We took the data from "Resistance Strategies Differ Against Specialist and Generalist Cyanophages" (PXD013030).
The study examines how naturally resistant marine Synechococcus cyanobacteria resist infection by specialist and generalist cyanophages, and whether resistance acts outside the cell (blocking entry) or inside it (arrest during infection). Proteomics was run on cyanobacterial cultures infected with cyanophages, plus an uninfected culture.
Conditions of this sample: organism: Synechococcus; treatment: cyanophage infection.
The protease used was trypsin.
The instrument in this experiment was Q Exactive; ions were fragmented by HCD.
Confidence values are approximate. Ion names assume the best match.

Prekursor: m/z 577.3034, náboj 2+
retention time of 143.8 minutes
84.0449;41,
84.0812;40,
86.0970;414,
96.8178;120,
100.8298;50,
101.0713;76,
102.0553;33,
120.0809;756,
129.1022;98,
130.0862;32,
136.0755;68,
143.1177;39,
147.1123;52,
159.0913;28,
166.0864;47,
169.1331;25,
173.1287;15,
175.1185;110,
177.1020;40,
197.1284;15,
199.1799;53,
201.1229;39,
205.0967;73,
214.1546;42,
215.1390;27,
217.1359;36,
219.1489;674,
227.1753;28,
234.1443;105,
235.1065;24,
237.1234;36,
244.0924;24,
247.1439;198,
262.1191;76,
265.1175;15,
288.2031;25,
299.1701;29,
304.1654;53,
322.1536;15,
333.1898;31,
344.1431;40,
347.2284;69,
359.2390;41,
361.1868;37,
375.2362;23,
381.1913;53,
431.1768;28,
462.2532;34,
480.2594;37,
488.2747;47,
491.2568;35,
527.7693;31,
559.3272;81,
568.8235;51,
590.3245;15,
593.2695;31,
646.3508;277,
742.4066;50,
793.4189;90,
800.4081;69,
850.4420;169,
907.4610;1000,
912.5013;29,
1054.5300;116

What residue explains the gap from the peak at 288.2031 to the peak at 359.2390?
The gap equals 71.0359 and corresponds to alanine (A), which has a residue mass of 71.0371.

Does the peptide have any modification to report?
No, none to report.

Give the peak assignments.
{"y9": 907.4610, "immonium F": 120.0809, "a2": 219.1489, "immonium L/I": 86.0970, "y6": 646.3508, "b2": 247.1439, "y8": 850.4420, "y10": 1054.5300, "y1": 175.1185, "y7": 793.4189, "internal-FGG": 262.1191, "internal-FG": 205.0967, "b3": 304.1654, "y3": 359.2390, "immonium E-18": 84.0449, "internal-FG-28": 177.1020, "b4": 361.1868, "immonium E": 102.0553, "a4": 333.1898, "y10^2": 527.7693, "y2": 288.2031, "internal-FS": 235.1065}

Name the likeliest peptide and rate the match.
VFGGFSAEALR
ID confidence: 99%

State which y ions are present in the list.
y1, y2, y3, y6, y7, y8, y9 and y10.

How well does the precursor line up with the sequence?
Theory gives m/z 577.3037; the error is then -0.4 ppm.

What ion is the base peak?
That's y9 at m/z 907.4610, in other words the last 9 residues (GGFSAEALR), charge 1+.